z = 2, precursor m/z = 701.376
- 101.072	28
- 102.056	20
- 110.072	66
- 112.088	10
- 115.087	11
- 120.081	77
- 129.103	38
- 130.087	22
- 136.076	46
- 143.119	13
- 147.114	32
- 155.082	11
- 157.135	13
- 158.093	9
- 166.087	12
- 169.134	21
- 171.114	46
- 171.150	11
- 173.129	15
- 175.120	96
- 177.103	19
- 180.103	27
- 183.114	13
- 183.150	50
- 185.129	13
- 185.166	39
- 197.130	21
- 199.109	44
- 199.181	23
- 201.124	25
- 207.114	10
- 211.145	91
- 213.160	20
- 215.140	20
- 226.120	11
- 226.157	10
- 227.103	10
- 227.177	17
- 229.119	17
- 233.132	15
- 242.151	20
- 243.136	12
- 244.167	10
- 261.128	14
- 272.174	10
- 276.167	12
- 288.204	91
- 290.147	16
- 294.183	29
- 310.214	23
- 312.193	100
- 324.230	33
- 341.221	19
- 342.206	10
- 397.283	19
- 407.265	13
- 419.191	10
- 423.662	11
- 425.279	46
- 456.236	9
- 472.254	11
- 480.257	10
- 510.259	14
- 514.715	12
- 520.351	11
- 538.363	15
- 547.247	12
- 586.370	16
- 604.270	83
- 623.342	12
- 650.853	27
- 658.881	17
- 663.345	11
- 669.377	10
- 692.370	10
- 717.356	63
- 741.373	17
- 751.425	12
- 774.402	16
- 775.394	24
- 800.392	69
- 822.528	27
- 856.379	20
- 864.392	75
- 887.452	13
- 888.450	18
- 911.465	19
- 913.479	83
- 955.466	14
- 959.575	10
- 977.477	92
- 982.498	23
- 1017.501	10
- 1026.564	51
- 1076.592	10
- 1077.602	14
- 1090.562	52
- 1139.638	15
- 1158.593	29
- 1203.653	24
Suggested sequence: TPLLLM(ox)LGQEDR
P(correct): 99%
Chemical formula: C60H104N16O20S
Calculated mass: 1400.7334 Da
Bonds covered: 11 of 11
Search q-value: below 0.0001
Protein match: Acylamino-acid-releasing enzyme (APEH, P13798)
Location: 665-676
Observed mass: 1400.737 Da
Matched peaks: {"101.072": "immonium Q", "102.056": "immonium E", "112.088": "immonium R-NH3", "158.093": "y1-NH3", "171.114": "a2", "175.120": "y1", "199.109": "b2", "290.147": "y2", "294.183": "b3-H2O", "312.193": "b3", "324.230": "int. PLL", "397.283": "a4", "407.265": "b4-H2O", "419.191": "y3", "425.279": "b4", "520.351": "b5-H2O", "538.363": "b5", "547.247": "y4", "604.270": "y5", "650.853": "y11^2", "669.377": "prec-CH4SO^2", "692.370": "prec-H2O^2", "717.356": "y6", "800.392": "y7-CH4SO", "864.392": "y7", "913.479": "y8-CH4SO", "977.477": "y8", "1026.564": "y9-CH4SO", "1090.562": "y9", "1203.653": "y10"}

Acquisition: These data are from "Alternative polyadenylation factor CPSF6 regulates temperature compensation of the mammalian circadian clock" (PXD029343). The sample was prepared from Homo sapiens. Conditions of this sample: strain: U-2 OS; material: cells. The protein sample was treated with trypsin for digestion. Instrument: Q Exactive HF; fragmentation: HCD.